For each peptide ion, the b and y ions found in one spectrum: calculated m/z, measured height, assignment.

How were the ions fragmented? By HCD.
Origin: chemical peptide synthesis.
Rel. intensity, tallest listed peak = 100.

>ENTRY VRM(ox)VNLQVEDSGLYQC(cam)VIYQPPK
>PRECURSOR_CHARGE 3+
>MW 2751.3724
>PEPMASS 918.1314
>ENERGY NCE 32
#mz  Relative intensity (%)  assignment
147.113  6  y1+
244.166  26  y2+
341.218  100  y3+
429.237  5  b7++
469.277  5  y4+
616.324  8  b5+
632.340  8  y5+
729.408  7  b6+
745.424  12  y6+
857.466  12  b7+
956.535  10  b8+
1004.523  10  y8+
1295.645  7  y10+
1344.658  7  b12+
1457.742  6  b13+

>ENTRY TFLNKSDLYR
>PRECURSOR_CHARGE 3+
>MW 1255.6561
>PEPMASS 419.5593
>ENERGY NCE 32
#mz  Relative intensity (%)  assignment
175.119  29  y1+
249.123  22  b2+
338.182  20  y2+
362.207  2  b3+
391.214  35  y6++
448.235  70  y7++
451.266  35  y3+
504.777  63  y8++
566.293  35  y4+
578.311  30  y9++
653.325  100  y5+
781.420  46  y6+
895.463  32  y7+

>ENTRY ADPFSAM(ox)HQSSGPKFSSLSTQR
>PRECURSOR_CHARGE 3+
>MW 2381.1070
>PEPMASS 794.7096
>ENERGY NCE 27
#mz  Relative intensity (%)  assignment
175.119  14  y1+
284.124  15  b3+
575.814  14  y10++
604.325  15  y11++
691.357  29  y13++
691.373  29  y6+
755.386  13  y14++
778.405  42  y7+
823.916  57  y15++
897.434  46  y16++
925.474  30  y8+
932.952  39  y17++
976.468  100  y18++
1001.415  14  b9+
1050.002  43  y19++
1098.529  30  y20++

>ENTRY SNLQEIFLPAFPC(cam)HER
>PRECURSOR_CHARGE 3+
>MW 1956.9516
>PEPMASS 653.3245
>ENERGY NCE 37
#mz  Relative intensity (%)  assignment
175.119  7  y1+
202.082  57  b2+
301.129  1  y4++
304.162  2  y2+
315.166  14  b3+
349.656  13  y5++
423.190  10  y6++
441.220  5  y3+
443.225  2  b4+
458.708  1  y7++
507.235  22  y8++
563.777  3  y9++
572.267  4  b5+
601.251  7  y4+
685.352  2  b6+
698.304  64  y5+
832.420  2  b7+
845.372  17  y6+
916.409  15  y7+
945.504  1  b8+
1013.462  100  y8+
1126.546  11  y9+
1273.615  9  y10+
1386.699  2  y11+
1515.741  1  y12+

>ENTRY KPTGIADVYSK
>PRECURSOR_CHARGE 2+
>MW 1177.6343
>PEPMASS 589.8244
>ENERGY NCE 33
#mz  Relative intensity (%)  assignment
147.113  100  y1+
226.155  77  b2+
234.145  60  y2+
306.155  8  y5++
327.203  7  b3+
397.208  30  y3+
496.277  36  y4+
497.308  11  b5+
525.777  66  y10++
611.304  21  y5+
682.341  24  y6+
683.372  35  b7+
782.441  28  b8+
852.446  27  y8+
945.504  19  b9+
953.494  42  y9+
1032.536  13  b10+
1050.547  56  y10+

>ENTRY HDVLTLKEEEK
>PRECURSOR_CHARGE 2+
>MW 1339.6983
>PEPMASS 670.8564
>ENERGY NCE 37
#mz  Relative intensity (%)  assignment
147.113  14  y1+
253.093  100  b2+
276.155  11  y2+
352.162  35  b3+
405.198  7  y3+
465.246  14  b4+
468.761  4  b8++
533.282  2  b9++
534.241  19  y4+
566.293  9  b5+
597.804  2  b10++
602.327  2  y10++
662.336  21  y5+
679.377  8  b6+
775.420  13  y6+
807.472  1  b7+
876.467  16  y7+
936.515  2  b8+
989.551  14  y8+
1065.557  2  b9+
1088.620  12  y9+
1203.647  15  y10+

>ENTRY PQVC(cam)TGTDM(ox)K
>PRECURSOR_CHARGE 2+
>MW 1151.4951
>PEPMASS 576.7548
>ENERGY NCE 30
#mz  Relative intensity (%)  assignment
147.113  16  y1+
226.119  100  b2+
294.148  30  y2+
325.187  14  b3+
567.244  11  y5+
668.292  11  y6+
828.323  30  y7+
927.391  53  y8+